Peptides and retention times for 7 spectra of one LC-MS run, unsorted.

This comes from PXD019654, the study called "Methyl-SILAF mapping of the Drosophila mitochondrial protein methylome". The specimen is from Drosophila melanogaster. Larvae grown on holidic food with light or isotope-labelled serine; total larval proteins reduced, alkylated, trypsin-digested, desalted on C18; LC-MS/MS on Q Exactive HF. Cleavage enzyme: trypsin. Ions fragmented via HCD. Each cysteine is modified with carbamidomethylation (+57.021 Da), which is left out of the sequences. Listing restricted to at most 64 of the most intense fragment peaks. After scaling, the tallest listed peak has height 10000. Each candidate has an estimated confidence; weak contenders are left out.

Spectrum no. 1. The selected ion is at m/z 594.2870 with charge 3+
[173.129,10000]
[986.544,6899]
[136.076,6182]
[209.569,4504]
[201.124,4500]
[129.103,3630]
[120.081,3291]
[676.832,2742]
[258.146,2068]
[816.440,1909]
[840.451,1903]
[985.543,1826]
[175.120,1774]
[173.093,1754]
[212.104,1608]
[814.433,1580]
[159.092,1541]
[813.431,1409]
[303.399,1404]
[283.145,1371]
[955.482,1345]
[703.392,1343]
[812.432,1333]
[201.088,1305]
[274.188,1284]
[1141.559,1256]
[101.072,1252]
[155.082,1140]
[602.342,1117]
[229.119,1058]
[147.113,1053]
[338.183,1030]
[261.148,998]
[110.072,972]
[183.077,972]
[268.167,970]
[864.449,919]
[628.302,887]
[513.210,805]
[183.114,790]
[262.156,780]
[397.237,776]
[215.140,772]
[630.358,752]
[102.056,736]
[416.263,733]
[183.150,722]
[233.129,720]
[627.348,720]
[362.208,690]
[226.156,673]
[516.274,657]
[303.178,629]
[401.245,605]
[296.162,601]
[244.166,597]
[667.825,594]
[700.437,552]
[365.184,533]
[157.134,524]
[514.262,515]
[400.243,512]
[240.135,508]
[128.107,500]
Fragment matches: 101.07 -> imm. Q; 102.06 -> a1+; 110.07 -> imm. H; 159.09 -> imm. W; 173.09 -> a2+; 175.12 -> y1+; 183.08 -> b2-H2O+; 201.09 -> b2+; 296.16 -> b3-H2O+; 303.18 -> y2+; 416.26 -> y3+; 513.21 -> int DPNW; 602.34 -> y4+; 628.30 -> y9++; 667.83 -> y10-H2O++; 676.83 -> y10++; 703.39 -> y5+; 840.45 -> y6+; 955.48 -> y7+; 1141.56 -> y8+
Best candidate: EAIDPNWDHTWIQR - very strong
Elution time: 104.6 minutes

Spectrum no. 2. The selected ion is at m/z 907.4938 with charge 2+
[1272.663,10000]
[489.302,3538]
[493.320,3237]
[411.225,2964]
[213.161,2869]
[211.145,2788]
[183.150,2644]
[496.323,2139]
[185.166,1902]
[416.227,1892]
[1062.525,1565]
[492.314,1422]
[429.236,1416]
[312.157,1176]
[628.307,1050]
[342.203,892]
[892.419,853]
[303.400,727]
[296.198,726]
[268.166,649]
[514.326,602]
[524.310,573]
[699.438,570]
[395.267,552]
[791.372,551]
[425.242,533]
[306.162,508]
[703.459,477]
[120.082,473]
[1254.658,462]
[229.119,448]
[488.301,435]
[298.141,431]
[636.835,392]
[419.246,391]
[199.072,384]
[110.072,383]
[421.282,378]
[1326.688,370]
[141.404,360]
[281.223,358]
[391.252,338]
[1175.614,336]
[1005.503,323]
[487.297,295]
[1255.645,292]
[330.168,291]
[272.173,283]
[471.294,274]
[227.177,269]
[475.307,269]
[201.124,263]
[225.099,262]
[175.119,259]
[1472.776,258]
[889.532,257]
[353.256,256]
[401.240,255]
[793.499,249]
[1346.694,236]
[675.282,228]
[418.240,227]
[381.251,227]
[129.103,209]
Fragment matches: 175.12 -> y1+; 183.15 -> int IP-CO; 185.17 -> a2+; 201.12 -> int SI; 211.15 -> int IP; 213.16 -> b2+; 229.12 -> int VE; 268.17 -> int PIG; 272.17 -> y2+; 312.16 -> int ESI-H2O; 330.17 -> int ESI; 342.20 -> b3+; 381.25 -> int IPIG; 401.24 -> a4+; 411.23 -> b4-H2O+; 416.23 -> y4+; 429.24 -> b4+; 524.31 -> b5-H2O+; 628.31 -> y6+; 636.84 -> y12++; 791.37 -> y7+; 892.42 -> y8+; 1005.50 -> y9+; 1062.53 -> y10+; 1175.61 -> y11+; 1254.66 -> y12-H2O+; 1255.65 -> y12-NH3+; 1272.66 -> y12+; 1472.78 -> y14+
Best candidate: LVESIPIGLTYPDGSPR - very strong
Elution time: 115.4 minutes

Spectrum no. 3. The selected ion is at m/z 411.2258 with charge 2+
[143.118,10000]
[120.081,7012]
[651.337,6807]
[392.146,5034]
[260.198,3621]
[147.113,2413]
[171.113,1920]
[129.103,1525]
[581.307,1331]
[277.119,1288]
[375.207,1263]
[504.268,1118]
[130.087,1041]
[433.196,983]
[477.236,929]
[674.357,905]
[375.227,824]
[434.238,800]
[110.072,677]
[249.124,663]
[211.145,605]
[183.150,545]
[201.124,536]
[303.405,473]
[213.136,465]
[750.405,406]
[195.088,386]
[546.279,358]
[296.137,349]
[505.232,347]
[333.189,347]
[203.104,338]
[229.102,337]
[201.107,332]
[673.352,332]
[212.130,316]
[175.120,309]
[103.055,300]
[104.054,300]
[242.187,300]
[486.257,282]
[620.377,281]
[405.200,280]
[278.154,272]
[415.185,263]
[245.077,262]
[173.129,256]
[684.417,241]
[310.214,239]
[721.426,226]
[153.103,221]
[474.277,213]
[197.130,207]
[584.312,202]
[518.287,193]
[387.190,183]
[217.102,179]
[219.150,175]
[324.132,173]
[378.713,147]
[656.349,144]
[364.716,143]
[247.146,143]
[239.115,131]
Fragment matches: 120.08 -> imm. F; 129.10 -> y1-H2O+; 130.09 -> y1-NH3+; 143.12 -> a2+; 147.11 -> y1+; 153.10 -> b2-H2O+; 171.11 -> b2+; 219.15 -> int VF-CO; 242.19 -> y2-H2O+; 245.08 -> int ED; 247.15 -> int VF; 249.12 -> int FE-CO; 260.20 -> y2+; 277.12 -> int FE; 375.23 -> y3+; 392.15 -> int FED; 486.26 -> y4-H2O+; 504.27 -> y4+; 505.23 -> int FEDI; 651.34 -> y5+; 750.41 -> y6+
Best candidate: AVFEDIK - very strong
Elution time: 74.5 minutes

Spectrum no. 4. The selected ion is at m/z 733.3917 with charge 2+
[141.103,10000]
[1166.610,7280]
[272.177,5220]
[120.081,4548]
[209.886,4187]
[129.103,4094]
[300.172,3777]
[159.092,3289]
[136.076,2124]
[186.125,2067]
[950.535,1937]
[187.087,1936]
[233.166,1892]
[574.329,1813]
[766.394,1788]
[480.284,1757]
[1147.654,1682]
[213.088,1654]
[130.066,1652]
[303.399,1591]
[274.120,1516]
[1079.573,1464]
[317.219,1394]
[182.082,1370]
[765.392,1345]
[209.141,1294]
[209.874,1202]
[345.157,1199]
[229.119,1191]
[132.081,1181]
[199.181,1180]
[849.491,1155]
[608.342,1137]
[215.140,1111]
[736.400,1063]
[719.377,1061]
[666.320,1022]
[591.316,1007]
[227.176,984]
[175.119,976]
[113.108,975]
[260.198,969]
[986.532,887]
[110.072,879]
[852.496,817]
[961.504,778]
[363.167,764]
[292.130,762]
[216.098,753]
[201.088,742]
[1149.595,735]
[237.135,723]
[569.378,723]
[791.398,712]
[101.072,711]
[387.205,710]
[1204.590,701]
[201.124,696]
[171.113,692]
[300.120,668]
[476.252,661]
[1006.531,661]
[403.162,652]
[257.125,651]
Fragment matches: 101.07 -> imm. Q; 136.08 -> imm. Y; 159.09 -> imm. W; 260.20 -> y2+; 272.18 -> a2+; 300.17 -> b2+; 317.22 -> y3+; 387.21 -> b3+; 403.16 -> int WSE; 480.28 -> y4+; 591.32 -> y5-NH3+; 608.34 -> y5+; 719.38 -> y6-NH3+; 736.40 -> y6+; 849.49 -> y7+; 950.54 -> y8+; 1079.57 -> y9+; 1166.61 -> y10+
Best candidate: IWSETLQQYGKL - very strong
Elution time: 113.5 minutes

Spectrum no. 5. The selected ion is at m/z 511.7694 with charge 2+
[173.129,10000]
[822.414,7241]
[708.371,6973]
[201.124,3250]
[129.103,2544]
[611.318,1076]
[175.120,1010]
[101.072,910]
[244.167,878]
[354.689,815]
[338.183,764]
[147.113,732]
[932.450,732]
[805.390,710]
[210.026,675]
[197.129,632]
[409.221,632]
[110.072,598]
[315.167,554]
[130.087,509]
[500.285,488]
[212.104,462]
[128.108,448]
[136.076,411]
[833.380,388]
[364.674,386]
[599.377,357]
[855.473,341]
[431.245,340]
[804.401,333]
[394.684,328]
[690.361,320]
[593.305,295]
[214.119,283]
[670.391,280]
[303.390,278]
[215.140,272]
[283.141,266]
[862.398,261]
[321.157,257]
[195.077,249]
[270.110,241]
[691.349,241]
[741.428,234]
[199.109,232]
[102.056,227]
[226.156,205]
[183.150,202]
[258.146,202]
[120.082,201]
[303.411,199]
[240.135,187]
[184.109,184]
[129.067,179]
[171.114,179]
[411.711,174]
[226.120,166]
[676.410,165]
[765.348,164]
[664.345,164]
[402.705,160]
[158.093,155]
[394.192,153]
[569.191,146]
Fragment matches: 136.08 -> imm. Y; 158.09 -> y1-NH3+; 171.11 -> int PT-CO; 173.13 -> a2+; 175.12 -> y1+; 184.11 -> int NP-CO; 199.11 -> int PT; 201.12 -> b2+; 212.10 -> int NP; 214.12 -> int VN; 315.17 -> b3+; 321.16 -> y2-NH3+; 338.18 -> y2+; 354.69 -> y6++; 402.71 -> y7-H2O++; 409.22 -> y3+; 411.71 -> y7++; 593.31 -> y5-H2O+; 611.32 -> y5+; 690.36 -> y6-H2O+; 691.35 -> y6-NH3+; 708.37 -> y6+; 804.40 -> y7-H2O+; 805.39 -> y7-NH3+; 822.41 -> y7+
Best candidate: TVNPTTAYR - very strong
Elution time: 57.5 minutes

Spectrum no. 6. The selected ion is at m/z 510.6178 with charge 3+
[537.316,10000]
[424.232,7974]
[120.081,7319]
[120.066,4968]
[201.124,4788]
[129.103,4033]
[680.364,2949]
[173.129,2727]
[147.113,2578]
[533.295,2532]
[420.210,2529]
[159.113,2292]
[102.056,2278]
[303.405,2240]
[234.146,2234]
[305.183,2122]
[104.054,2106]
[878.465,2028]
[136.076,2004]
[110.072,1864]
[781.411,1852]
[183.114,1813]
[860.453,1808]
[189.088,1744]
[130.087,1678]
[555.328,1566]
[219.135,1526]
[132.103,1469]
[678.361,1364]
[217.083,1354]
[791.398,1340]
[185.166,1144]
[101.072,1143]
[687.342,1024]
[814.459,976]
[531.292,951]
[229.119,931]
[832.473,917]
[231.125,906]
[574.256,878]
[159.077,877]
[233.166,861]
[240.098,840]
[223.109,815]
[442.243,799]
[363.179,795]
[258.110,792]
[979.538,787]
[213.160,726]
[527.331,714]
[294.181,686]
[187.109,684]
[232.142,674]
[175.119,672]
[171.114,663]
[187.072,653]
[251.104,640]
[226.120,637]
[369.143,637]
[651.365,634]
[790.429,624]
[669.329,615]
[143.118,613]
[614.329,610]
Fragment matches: 102.06 -> a1+; 120.08 -> imm. F; 129.10 -> y1-H2O+; 130.09 -> y1-NH3+; 147.11 -> y1+; 159.08 -> int AS; 187.07 -> int DA; 201.12 -> a2+; 229.12 -> b2+; 234.15 -> y2+; 305.18 -> y3+; 420.21 -> y4+; 424.23 -> b4-H2O+; 442.24 -> b4+; 527.33 -> a5+; 533.30 -> y5+; 537.32 -> b5-H2O+; 555.33 -> b5+; 651.37 -> y12++; 680.36 -> y6+; 781.41 -> y7+; 832.47 -> b8-H2O+; 860.45 -> y8-H2O+; 878.47 -> y8+; 979.54 -> b9-H2O+
Best candidate: EVGRLPPTFLDASK - very strong
Elution time: 98.0 minutes

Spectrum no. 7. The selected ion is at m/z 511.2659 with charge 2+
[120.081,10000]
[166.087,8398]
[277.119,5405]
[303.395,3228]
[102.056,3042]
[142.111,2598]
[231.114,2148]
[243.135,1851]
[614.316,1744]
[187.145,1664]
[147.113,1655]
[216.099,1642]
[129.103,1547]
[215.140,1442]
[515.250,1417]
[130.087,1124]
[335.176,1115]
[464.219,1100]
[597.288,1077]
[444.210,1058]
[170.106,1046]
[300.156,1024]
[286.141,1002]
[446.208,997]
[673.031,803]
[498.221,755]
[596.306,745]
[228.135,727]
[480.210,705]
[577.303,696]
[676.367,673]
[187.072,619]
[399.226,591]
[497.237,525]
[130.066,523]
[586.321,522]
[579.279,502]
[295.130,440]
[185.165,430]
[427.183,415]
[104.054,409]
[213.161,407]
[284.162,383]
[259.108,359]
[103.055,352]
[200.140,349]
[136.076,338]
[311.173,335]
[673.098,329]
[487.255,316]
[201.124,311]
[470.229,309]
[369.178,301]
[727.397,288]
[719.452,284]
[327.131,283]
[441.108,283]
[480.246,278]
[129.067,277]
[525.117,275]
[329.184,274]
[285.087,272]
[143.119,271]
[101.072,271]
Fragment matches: 102.06 -> imm. E; 120.08 -> imm. F; 166.09 -> y1+; 185.17 -> int VI-CO; 187.07 -> int DA; 200.14 -> int NL-CO; 213.16 -> int VI; 215.14 -> int IE-CO; 216.10 -> b2+; 228.14 -> int NL; 243.14 -> int IE; 277.12 -> y2-H2O+; 286.14 -> int DAV; 295.13 -> y2+; 300.16 -> int LDA; 311.17 -> b3-H2O+; 329.18 -> b3+; 399.23 -> int LDAV; 427.18 -> b4-NH3+; 444.21 -> b4+; 487.26 -> a5+; 497.24 -> b5-H2O+; 498.22 -> b5-NH3+; 515.25 -> b5+; 586.32 -> a6+; 596.31 -> b6-H2O+; 597.29 -> b6-NH3+; 614.32 -> b6+; 727.40 -> b7+
Best candidate: TNLDAVIEF - very strong
Elution time: 130.5 minutes